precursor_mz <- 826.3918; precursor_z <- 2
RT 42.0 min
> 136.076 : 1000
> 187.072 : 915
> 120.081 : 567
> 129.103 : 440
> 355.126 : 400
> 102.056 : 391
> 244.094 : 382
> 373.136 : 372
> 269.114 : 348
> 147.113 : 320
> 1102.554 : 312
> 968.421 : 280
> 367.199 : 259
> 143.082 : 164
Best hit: EGGEIVVTDM(+15.99)DTIEK [90%]
Modified residues: oxidation on M10
Monoisotopic mass: 1650.7658 Da
Mass error: +1.9 ppm
Intensity explained: 57%
Backbone bonds with an ion: 5 of 14
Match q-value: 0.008
Source protein: Ubiquitin-like modifier-activating enzyme 1 (UBA1, A0A9L0SGW6)
Protein positions: 456-470
Taxon: Equus caballus
Stretches of unproven order: E1-G2, I5-V7, T8-E14
Interpreted peaks: {"a1": 102.06, "y1-H2O": 129.10, "y1": 147.11, "b2": 187.07, "b3": 244.09, "b4-H2O": 355.13, "b4": 373.14, "y8": 968.42}

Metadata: The sample was taken from Equus caballus. Experimental condition: material: synovial fluid; extract: ProteoMiner depleted. The enzyme used for digestion was trypsin. Note that the instrument was Q Exactive.